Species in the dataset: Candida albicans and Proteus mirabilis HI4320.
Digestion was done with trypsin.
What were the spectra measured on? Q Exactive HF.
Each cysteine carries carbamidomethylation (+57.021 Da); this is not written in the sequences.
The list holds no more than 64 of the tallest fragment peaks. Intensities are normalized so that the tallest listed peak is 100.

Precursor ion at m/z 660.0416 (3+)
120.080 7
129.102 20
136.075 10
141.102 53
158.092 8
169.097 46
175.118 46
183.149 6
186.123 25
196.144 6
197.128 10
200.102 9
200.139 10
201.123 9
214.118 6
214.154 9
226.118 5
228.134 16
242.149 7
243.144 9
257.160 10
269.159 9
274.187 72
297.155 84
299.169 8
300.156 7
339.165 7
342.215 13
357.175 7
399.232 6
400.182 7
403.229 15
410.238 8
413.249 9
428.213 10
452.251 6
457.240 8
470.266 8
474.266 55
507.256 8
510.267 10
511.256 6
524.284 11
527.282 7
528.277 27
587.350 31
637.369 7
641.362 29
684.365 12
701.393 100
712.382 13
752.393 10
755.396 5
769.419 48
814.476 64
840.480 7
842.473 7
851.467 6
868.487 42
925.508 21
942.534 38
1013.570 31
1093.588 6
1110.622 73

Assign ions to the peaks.
175.118  y1
274.187  y2
403.229  y3
474.266  y4
587.350  y5
701.393  y6
814.476  y7
942.534  y8
1013.570  y9
1110.622  y10
925.508  y18^2
243.144  b2
342.215  b3
413.249  b4
528.277  b5
641.362  b6
769.419  b8
868.487  b9
158.092  y1-NH3
257.160  y2-NH3
457.240  y4-NH3
684.365  y6-NH3
399.232  y7-NH3^2
1093.588  y10-NH3
226.118  b2-NH3
510.267  b5-H2O
752.393  b8-NH3
851.467  b9-NH3
141.102  internal-PA-CO
169.097  internal-PA
186.123  internal-NV-CO
197.128  internal-VP
200.102  internal-AQ
200.139  internal-IN-CO
214.118  internal-NV
214.154  internal-QI-CO
228.134  internal-IN
242.149  internal-QI
297.155  internal-PAQ
299.169  internal-NIA
300.156  internal-ADI
357.175  internal-DIAG
400.182  internal-NVAD
410.238  internal-PAQI
428.213  internal-NIAE
524.284  internal-PAQIN
637.369  internal-PAQINI

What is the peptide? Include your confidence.
KNVADIAGVPAQINIAEVR - very high, 99%

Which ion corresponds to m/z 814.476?
The peak at m/z 814.476 belongs to y7, i.e. the last 7 residues (INIAEVR), charge 1+.

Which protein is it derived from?
Small ribosomal subunit protein uS3 (rpsC, B4F1J0, Proteus mirabilis), residues 89 to 107.